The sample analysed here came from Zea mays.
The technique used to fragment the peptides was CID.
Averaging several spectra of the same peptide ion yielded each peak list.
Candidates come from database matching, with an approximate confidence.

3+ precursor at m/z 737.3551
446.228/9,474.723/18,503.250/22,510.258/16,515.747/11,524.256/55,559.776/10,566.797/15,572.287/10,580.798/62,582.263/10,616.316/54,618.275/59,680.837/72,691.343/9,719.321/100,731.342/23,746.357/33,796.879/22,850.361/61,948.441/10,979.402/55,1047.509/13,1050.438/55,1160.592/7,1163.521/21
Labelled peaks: y4 446.228; y5 +G 503.250; y6 +N(+0.98) 618.275; y7 +T 719.321; y8 +M 850.361; y9 +E 979.402; y10 +A 1050.438; y11 +L 1163.521; y11 2+ 582.263; b6 691.343; b8 +QE 948.441; b8 2+ 474.723; b9 +V 1047.509; b9 2+ 524.256; b10 +L 1160.592; b10 2+ 580.798; b11 2+ +A 616.316; b12 2+ +E 680.837; b13 2+ +M 746.357; b14 2+ +T 796.879; b9-NH3 2+ 515.747; b10-NH3 2+ 572.287; parent-H2O 3+ 731.342
Peptide matches:
  DHNKPVQEVLAEMTN(+0.98)GGVDR [almost certain, 99%]
Calculated monoisotopic mass: 2209.0433 Da; Bond coverage: 10 of 19; Protein: Alcohol dehydrogenase 1 (ADH1, P00333); Order taken from the database: D1-V6, Q7-E8, G17-R20